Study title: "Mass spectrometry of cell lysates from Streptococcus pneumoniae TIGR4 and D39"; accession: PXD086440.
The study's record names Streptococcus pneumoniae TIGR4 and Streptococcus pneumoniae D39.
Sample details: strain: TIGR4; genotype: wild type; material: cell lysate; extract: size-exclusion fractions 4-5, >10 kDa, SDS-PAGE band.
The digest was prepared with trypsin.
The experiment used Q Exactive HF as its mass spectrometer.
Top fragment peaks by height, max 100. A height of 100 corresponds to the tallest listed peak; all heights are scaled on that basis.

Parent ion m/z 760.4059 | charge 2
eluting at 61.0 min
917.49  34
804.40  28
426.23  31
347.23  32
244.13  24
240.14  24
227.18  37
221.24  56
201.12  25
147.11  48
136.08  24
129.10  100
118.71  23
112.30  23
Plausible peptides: {"KDVM[+15.9949]LLDLQATEK": "90%"}
Chemical formula: C65H114N16O23S
Theoretical neutral mass: 1518.7963 Da
Precursor mass error: +0.6 ppm
Matched intensity: 46%
Taxon: Streptococcus pneumoniae
Interpreted peaks:
129.10: y_1-H2O
147.11: y_1
244.13: b_2
804.40: y_7
917.49: y_8